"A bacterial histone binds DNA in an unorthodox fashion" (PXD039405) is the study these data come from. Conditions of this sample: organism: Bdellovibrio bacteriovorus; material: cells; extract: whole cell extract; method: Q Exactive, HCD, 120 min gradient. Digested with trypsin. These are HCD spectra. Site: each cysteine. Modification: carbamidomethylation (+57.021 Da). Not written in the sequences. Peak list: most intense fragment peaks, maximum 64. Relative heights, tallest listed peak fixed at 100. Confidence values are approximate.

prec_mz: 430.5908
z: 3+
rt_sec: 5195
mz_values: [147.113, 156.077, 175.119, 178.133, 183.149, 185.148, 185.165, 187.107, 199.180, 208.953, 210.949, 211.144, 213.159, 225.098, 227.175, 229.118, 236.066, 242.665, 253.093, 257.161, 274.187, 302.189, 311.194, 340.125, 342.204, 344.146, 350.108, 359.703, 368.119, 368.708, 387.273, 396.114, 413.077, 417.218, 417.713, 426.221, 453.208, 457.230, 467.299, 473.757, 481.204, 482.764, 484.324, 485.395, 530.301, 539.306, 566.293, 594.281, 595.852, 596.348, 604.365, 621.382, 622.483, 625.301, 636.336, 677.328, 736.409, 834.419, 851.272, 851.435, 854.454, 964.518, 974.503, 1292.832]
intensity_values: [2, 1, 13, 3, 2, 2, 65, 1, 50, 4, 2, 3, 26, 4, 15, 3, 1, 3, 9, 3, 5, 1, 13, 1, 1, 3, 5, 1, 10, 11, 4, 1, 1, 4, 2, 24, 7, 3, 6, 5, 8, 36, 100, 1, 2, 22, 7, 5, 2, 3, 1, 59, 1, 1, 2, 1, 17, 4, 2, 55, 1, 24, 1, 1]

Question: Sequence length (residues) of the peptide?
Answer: A total of 11 residues.

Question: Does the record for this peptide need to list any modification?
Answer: No, there is none to report.

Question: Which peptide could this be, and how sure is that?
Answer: VLIIDDHPIVR (prob. 0.99)

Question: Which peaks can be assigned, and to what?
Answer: 175.119: y1, 274.187: y2, 387.273: y3, 484.324: y4, 242.665: y4++, 621.382: y5, 311.194: y5++, 736.409: y6, 368.708: y6++, 851.435: y7, 426.221: y7++, 964.518: y8, 482.764: y8++, 539.306: y9++, 595.852: y10++, 213.159: b2, 257.161: y2-NH3, 467.299: y4-NH3, 359.703: y6-H2O++, 417.218: y7-H2O++, 417.713: y7-NH3++, 473.757: y8-H2O++, 530.301: y9-H2O++, 185.165: a2, 183.149: int. PI-CO, 199.180: int. LI-CO, 211.144: int. PI, 225.098: int. DH-CO, 227.175: int. LI, 229.118: int. ID, 253.093: int. DH, 342.204: int. IID, 344.146: int. IDD, 368.119: int. DDH, 457.230: int. IIDD, 481.204: int. IDDH